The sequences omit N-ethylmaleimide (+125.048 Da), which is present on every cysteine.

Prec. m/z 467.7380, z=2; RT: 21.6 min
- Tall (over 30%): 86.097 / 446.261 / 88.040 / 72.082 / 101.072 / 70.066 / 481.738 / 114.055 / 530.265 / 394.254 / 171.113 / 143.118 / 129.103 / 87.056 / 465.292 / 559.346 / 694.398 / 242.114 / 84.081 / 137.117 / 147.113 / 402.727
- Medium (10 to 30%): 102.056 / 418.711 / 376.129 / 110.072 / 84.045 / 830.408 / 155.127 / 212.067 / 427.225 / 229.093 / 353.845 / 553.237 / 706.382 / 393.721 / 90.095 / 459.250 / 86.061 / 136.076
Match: NNM[Oxidation]LPTTK, 99%
Modifications: oxidation on M3
Calculated mass: 933.4590 Da
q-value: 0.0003
Source protein: Ribosome biogenesis protein NOP53 (CG1785, Q9W3C2)
Organism: Drosophila melanogaster
Measured neutral mass: 933.461 Da
Residues whose order the peaks leave open: P5-T7
Fragment assignments: 70.066 -> immonium P, 84.081 -> immonium K-NH3, 86.097 -> immonium L/I, 87.056 -> a1, 129.103 -> y1-H2O, 147.113 -> y1, 212.067 -> b2-NH3, 229.093 -> b2, 376.129 -> b3, 446.261 -> y4, 559.346 -> y5, 706.382 -> y6

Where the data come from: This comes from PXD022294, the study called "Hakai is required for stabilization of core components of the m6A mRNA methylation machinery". The material is from Drosophila melanogaster. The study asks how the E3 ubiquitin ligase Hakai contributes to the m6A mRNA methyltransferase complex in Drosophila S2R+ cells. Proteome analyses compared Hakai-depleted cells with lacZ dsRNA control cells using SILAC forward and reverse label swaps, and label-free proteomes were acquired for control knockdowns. Sample details: strain: S2R+; material: cells; silac mix: Hakai knockdown (heavy) vs lacZ control knockdown (light), forward. Enzymatic digestion was performed using trypsin. Fragmentation was carried out by HCD, with Q Exactive Plus as the instrument.